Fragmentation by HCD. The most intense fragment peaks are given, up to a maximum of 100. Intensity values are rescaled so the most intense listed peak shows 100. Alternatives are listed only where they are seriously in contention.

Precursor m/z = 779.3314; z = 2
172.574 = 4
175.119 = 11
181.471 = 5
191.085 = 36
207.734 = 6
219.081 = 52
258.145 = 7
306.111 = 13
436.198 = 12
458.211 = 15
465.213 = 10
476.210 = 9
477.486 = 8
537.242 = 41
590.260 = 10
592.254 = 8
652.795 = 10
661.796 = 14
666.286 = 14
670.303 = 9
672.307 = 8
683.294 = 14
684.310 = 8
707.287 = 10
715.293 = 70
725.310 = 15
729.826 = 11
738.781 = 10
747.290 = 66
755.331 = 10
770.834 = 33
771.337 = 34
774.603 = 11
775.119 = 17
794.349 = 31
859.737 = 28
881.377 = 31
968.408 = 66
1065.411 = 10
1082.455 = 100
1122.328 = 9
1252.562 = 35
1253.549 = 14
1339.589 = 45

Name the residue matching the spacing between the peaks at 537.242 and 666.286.
The spacing comes out at 129.044. That corresponds to glutamate (E), residue mass 129.043.

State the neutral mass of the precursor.
By the relation M = (m/z − 1.00728) × 2, M is 1556.648 Da.

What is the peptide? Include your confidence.
M(+15.99)ASK(+42.01)NSSQETC(+57.02)TR
Match confidence: 0.99

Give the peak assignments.
175.119,y1
436.198,y3
537.242,y4
666.286,y5
794.349,y6
881.377,y7
968.408,y8
1082.455,y9
1252.562,y10
1339.589,y11
670.303,y11²⁺
219.081,b2
306.111,b3
476.210,b4
590.260,b5
1065.411,y9-NH3
661.796,y11-NH3²⁺
458.211,b4-H2O
747.290,b7-NH3
191.085,a2
770.834,precursor-NH3²⁺
258.145,int SK(+42.01)
771.337,precursor-NH3²⁺ M+1

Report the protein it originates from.
Glutamine-dependent NAD(+) synthetase (NADSYN1, Q6IA69), residues 418 to 430.

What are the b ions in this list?
b2, b3, b4 and b5.

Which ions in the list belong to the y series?
y1, y3, y4, y5, y6, y7, y8, y9, y10 and y11.